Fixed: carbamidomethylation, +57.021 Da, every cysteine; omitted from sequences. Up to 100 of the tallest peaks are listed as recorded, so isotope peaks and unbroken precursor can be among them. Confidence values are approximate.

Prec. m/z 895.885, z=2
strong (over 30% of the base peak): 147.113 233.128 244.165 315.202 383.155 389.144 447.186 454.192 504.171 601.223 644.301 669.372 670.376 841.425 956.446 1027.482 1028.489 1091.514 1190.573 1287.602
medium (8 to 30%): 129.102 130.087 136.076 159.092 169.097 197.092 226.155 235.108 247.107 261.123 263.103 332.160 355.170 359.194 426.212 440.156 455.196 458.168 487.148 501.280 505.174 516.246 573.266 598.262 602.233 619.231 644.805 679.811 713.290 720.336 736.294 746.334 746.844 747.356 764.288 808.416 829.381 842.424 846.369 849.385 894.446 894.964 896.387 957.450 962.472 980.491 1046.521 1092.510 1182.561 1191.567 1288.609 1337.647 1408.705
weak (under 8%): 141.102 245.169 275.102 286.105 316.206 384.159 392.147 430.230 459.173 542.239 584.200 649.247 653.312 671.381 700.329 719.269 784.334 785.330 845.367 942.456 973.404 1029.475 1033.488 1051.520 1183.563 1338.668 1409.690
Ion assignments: 147.113 = y1 +K, 244.165 = y2 +P, 315.202 = y3 +A, 501.280 = y4 +W, 669.372 = y6 +PA, 841.425 = y8 +GD, 956.446 = y9 +D, 1027.482 = y10 +A, 1287.602 = y12 +PY, 644.301 = y12^2, 275.102 = b2 +[Gln->pyro-Glu]-QY, 389.144 = b3 +N, 504.171 = b4 +D, 601.223 = b5 +P, 764.288 = b6 +Y, 129.102 = y1-18, 130.087 = y1-17, 226.155 = y2-18, 487.148 = b4-17, 584.200 = b5-17, 247.107 = a2, 736.294 = a6, 141.102 = int(PA-28), 169.097 = int(PA), 233.128 = int(PY-28), 235.108 = int(YA), 261.123 = int(PY), 332.160 = int(PYA), 426.212 = int(PAWA), 447.186 = int(DPYA), 619.231 = int(PYADGD), 136.076 = immonium Y, 159.092 = immonium W, 245.169 = y2 M+1, 316.206 = y3 M+1, 505.174 = b4 M+1, 644.805 = y12^2 M+1, 670.376 = y6 M+1, 671.381 = y6 M+2, 842.424 = y8 M+1, 957.450 = y9 M+1, 1028.489 = y10 M+1, 1288.609 = y12 M+1
Interpretation: [Gln->pyro-Glu]-QYNDPYADGDPAWAPK
Confidence: 99%
Other contenders: none
Mods: cyclisation to pyroglutamate on the N-terminus
Theoretical neutral mass: 1789.7584 Da
Share of listed intensity explained: 62%
Backbone bonds with an ion: 12 of 15
Protein: Abl interactor 1 (ABI1, Q8IZP0)
Location: 430-445
Protein's organism: Homo sapiens
Neutral mass: 1789.755 Da

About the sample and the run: Taxon: Homo sapiens. Recorded for this sample: material: peripheral blood mononuclear cell nuclear extract; treatment: none (nuclear proteome); extract: nuclear extract, FASP digest; method: label-free, SAX fractionation; fraction: SAX pH 3. Precursor fragmentation: HCD.